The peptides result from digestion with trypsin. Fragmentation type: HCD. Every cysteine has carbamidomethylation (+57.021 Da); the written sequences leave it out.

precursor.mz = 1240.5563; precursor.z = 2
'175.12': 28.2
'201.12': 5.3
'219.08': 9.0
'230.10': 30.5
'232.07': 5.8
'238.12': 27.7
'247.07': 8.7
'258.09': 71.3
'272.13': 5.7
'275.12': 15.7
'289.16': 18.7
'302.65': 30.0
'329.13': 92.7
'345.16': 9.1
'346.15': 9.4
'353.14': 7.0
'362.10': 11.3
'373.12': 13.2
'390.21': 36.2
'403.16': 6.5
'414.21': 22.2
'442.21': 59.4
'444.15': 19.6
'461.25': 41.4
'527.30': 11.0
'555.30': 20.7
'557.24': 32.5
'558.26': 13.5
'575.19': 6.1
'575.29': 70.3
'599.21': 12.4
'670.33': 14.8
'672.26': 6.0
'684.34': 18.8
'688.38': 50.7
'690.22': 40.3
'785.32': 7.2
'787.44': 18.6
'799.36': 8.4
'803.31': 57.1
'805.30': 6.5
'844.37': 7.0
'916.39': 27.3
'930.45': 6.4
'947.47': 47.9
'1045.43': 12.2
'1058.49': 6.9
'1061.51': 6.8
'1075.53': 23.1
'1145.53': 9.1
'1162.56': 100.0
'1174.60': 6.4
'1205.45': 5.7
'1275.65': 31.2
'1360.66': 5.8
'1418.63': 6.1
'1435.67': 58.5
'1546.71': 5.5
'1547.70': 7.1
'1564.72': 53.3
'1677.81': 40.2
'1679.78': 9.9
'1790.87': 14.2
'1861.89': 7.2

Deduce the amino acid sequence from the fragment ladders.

Neutral precursor mass: 2479.098 Da, from m/z 1240.5563 at charge 2+.

The y series is read from the C-terminus and starts from water plus a proton (19.018):
y1 175.12: +156.10 = R
y2 289.16: +114.04 = N
y3 390.21: +101.05 = T
y4 461.25: +71.04 = A
y5 575.29: +114.04 = N
y6 688.38: +113.09 = L/I
y7 787.44: +99.06 = V
y8 947.47: +160.03 = C(+57.02)
y9 1075.53: +128.06 = Q
y10 1162.56: +87.03 = S
y11 1275.65: +113.09 = L/I
y12 1435.67: +160.02 = C(+57.02)
y13 1564.72: +129.05 = E
y14 1677.81: +113.09 = L/I
y15 1790.87: +113.06 = L/I
End of the y ladder to MH+: 689.24 = an unassigned stretch

Start at 1.007 (a proton) and follow the b series from the N-terminus:
b2 247.07: +246.06 = possibly D + M
b3 362.10: +115.03 = D
b 690.22: +328.12 = an unassigned stretch
b 803.31: +113.09 = L/I
b 916.39: +113.08 = L/I
b 1045.43: +129.04 = E
b 1205.45: +160.02 = C(+57.02)

The steps fix [gap 246.06]D[gap 328.12]LLECLSQCVLNATNR, where a mass stands for residues that they leave open. Each L may be isoleucine.

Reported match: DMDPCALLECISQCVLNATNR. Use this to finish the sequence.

Gap 246.06 -> DM (246.067)
Gap 328.12 -> PC[Carbamidomethyl]A (328.121)
Its calculated mass is 2479.096 Da, and the precursor gives 2479.098.

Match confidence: 0.99
Peak labels: {"1162.56": "y10", "329.13": "internal PCA", "258.09": "internal PC", "575.29": "y5", "442.21": "internal PCAL", "1435.67": "y12", "803.31": "b7", "1564.72": "y13", "688.38": "y6", "947.47": "y8", "461.25": "y4", "690.22": "b6", "1677.81": "y14", "390.21": "y3", "1275.65": "y11", "230.10": "internal PC-28", "175.12": "y1", "916.39": "b8", "1075.53": "y9", "555.30": "internal PCALL", "444.15": "internal DPCA", "684.34": "internal PCALLE", "289.16": "y2", "787.44": "y7", "1790.87": "y15", "558.26": "y5-17", "373.12": "internal DPC", "1045.43": "b9", "362.10": "b3", "345.16": "internal CAL", "1145.53": "y10-17", "219.08": "a2", "247.07": "b2", "1547.70": "y13-17", "1058.49": "y9-17", "403.16": "internal LEC", "930.45": "y8-17", "232.07": "internal CA", "272.13": "y2-17", "1205.45": "b10", "1546.71": "y13-18", "201.12": "internal IS"}